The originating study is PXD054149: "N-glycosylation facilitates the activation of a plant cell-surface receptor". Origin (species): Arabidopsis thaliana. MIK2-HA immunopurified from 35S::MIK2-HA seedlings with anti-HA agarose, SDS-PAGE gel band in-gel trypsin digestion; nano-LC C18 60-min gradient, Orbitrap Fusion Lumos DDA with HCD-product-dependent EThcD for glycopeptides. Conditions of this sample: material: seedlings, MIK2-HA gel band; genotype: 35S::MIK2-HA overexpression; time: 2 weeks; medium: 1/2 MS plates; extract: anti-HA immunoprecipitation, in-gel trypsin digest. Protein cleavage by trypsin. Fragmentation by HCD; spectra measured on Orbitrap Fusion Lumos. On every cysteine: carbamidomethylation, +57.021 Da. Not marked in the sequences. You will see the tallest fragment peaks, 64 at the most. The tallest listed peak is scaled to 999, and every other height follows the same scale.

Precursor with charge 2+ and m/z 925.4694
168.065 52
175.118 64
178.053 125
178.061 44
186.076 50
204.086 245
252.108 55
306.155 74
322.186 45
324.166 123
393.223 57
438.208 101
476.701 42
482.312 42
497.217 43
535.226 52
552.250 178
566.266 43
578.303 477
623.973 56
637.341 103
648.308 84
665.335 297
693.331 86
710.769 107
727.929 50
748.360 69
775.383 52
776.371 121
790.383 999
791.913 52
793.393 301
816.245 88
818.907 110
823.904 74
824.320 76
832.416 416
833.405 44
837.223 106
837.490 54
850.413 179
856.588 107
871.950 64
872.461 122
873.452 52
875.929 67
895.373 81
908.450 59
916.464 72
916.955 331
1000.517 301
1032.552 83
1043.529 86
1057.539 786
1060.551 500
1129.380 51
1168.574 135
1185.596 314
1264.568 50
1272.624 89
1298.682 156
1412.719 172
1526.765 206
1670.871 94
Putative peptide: VSHNNLQGPIPDNAAFR
Est. probability: 99%
PTMs: none
Precursor error: +0.6 ppm
Share of listed intensity explained: 77%
Backbone bonds with an ion: 14 of 16
Order not fixed by the main ion series: P9-I10, N13-A14
Peak labels:
  175.12 y1
  252.11 internal HN
  306.16 b3-18
  322.19 y2
  324.17 b3
  393.22 y3
  438.21 b4
  535.23 b5-17
  552.25 b5
  578.30 y5
  637.34 a6
  648.31 b6-17
  665.34 b6
  693.33 y6
  775.38 b7-18
  776.37 b7-17
  790.38 y7
  793.39 b7
  823.90 y15-17^2+
  832.42 y15^2+
  850.41 b8
  875.93 y16^2+
  916.46 precursor-18^2+
  916.96 precursor-17^2+
  1000.52 y9
  1032.55 a10
  1043.53 b10-17
  1057.54 y10
  1060.55 b10
  1168.57 y11-17
  1185.60 y11
  1272.62 b12
  1298.68 y12
  1412.72 y13
  1526.77 y14